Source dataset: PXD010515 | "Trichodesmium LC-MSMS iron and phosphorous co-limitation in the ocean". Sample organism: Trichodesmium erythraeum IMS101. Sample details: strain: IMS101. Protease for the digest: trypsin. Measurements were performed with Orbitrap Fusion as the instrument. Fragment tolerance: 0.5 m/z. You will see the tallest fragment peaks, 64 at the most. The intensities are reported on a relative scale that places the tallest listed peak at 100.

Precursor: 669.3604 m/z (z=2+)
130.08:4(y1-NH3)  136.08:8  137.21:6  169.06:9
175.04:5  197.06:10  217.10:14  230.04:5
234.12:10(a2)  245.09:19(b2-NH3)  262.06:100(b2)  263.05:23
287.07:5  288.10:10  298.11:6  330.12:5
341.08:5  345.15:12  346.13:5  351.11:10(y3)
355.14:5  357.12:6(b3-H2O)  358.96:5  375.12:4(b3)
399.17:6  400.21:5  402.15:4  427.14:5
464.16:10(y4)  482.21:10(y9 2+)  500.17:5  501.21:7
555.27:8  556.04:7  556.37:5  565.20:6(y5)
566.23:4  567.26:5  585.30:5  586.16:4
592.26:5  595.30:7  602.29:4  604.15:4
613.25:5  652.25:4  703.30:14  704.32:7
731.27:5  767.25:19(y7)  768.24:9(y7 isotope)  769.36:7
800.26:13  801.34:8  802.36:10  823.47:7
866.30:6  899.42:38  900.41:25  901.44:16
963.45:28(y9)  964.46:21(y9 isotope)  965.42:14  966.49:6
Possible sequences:
1. FNIPVTTTLM(+15.99)GK - 99%
PTMs: oxidation on M10; Molecular formula: C60H100N14O18S; Precursor error: +0.1 ppm; Source protein: Acetolactate synthase (Tery_2843, Q110Q7); Position in protein: 244-255; Organism: Trichodesmium erythraeum; Observed mass: 1336.706 Da; Residues whose order the peaks leave open: F1-N2, P4-V5, M10-K12